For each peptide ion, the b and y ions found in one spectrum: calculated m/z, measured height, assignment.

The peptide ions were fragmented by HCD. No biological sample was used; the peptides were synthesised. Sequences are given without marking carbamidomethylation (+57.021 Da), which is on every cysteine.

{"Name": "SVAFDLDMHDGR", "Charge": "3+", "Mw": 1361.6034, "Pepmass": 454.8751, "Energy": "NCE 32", "peak_list": [[958.405, 1.00, "y(8)"], [843.378, 0.42, "y(7)"], [730.294, 0.96, "y(6)"], [615.267, 0.80, "y(5)"], [588.759, 0.17, "y(10)++"], [553.240, 0.35, "y(9)++"], [484.226, 0.53, "y(4)"], [479.706, 0.47, "y(8)++"], [422.193, 0.41, "y(7)++"], [365.650, 0.20, "y(6)++"], [347.167, 0.47, "y(3)"], [308.137, 0.14, "y(5)++"], [258.145, 0.22, "b(3)"], [242.617, 0.17, "y(4)++"], [232.140, 0.78, "y(2)"], [187.108, 0.76, "b(2)"], [175.119, 0.23, "y(1)"]]}

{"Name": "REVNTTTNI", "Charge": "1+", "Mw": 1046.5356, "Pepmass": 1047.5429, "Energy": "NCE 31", "peak_list": [[916.448, 1.00, "b(8)"], [802.405, 0.46, "b(7)"], [499.262, 0.52, "b(4)"], [385.219, 0.49, "b(3)"], [286.151, 0.47, "b(2)"]]}

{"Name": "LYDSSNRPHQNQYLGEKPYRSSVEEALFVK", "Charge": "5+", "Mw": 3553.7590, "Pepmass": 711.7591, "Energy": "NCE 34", "peak_list": [[1058.060, 0.17, "y(18)++"], [1017.151, 0.12, "b(26)+++"], [976.528, 0.24, "y(17)++"], [919.986, 0.36, "y(16)++"], [887.419, 0.24, "b(15)++"], [826.954, 0.12, "y(14)++"], [816.400, 0.35, "b(20)+++"], [802.366, 0.23, "b(13)++"], [762.906, 0.43, "y(13)++"], [720.834, 0.37, "b(12)++"], [656.805, 0.11, "b(11)++"], [651.354, 0.17, "y(17)+++"], [577.371, 0.10, "y(5)"], [506.334, 0.12, "y(4)"], [393.250, 0.44, "y(3)"], [392.182, 0.13, "b(3)"], [277.155, 0.34, "b(2)"], [246.181, 0.60, "y(2)"], [197.128, 0.10, "y(3)++"], [147.113, 1.00, "y(1)"]]}

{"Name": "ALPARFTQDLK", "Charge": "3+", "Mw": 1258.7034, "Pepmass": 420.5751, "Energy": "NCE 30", "peak_list": [[978.537, 0.01, "y(8)"], [907.500, 0.01, "y(7)"], [751.398, 0.02, "y(6)"], [604.330, 0.02, "y(5)"], [594.840, 0.01, "y(10)++"], [538.298, 1.00, "y(9)++"], [503.282, 0.01, "y(4)"], [489.772, 0.14, "y(8)++"], [454.253, 0.01, "y(7)++"], [375.224, 0.03, "y(3)"], [260.197, 0.61, "y(2)"], [185.128, 0.20, "b(2)"], [147.113, 0.32, "y(1)"]]}